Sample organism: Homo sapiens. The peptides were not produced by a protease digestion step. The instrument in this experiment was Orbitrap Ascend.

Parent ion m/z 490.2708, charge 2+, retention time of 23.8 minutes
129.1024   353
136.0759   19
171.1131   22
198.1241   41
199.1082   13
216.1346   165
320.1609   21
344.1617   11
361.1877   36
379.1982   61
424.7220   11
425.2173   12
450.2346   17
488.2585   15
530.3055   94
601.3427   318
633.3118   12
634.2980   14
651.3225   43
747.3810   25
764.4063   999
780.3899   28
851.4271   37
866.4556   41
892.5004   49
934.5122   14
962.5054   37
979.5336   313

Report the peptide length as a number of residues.
9 residues long.

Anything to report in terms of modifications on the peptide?
Negative.

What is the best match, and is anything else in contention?
SKYAGRANL [0.99]

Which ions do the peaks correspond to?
[(764.4063, "y7"), (601.3427, "y6"), (979.5336, "p"), (216.1346, "b2"), (530.3055, "y5"), (379.1982, "b3"), (892.5004, "y8"), (198.1241, "b2-H2O"), (361.1877, "b3-H2O"), (747.3810, "y7-NH3"), (136.0759, "immonium Y"), (450.2346, "b4"), (199.1082, "b2-NH3"), (424.7220, "b8^2")]

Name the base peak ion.
The peak at m/z 764.4063 comes from y7, that is, the last 7 residues (YAGRANL), charge 1+.